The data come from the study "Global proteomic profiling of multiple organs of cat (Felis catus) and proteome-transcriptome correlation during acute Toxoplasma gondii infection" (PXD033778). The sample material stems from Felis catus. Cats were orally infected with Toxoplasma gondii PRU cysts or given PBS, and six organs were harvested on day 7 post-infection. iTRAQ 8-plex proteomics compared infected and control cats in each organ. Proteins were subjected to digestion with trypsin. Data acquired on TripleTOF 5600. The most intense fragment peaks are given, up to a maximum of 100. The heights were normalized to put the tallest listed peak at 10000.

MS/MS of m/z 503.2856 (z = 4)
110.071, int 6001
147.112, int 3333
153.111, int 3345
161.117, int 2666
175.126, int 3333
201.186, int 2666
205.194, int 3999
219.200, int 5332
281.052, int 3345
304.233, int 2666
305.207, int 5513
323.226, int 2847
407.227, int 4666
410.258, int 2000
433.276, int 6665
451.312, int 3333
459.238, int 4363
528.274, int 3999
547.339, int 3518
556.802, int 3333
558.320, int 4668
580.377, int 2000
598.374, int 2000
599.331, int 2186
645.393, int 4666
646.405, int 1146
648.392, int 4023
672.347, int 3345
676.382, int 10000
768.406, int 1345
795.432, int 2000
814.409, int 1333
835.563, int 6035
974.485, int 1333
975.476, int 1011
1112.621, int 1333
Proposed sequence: (+304.21)-LEEHLEGIINVFHR
ID confidence: 90%
Other contenders: none found
Calculated mass: 2009.1001 Da
Explained intensity: 39%
Cleavages seen: 7 of 13
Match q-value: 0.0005
Source protein: EF-hand domain-containing protein (S100A12, A0ABI7X1Z7)
Location: 13-26
Neutral mass: 2009.113 Da
Residues the ladder does not order: L1-E2, L5-G7, F12-R14
Annotation: y3+ (459.24); y4+ (558.32); y5+ (672.35); y10++ (599.33); b2+ (547.34); b3+ (676.38); b4++ (407.23); b7++ (556.80); y6-NH3+ (768.41); b4-H2O+ (795.43); a3+ (648.39); immonium H (110.07)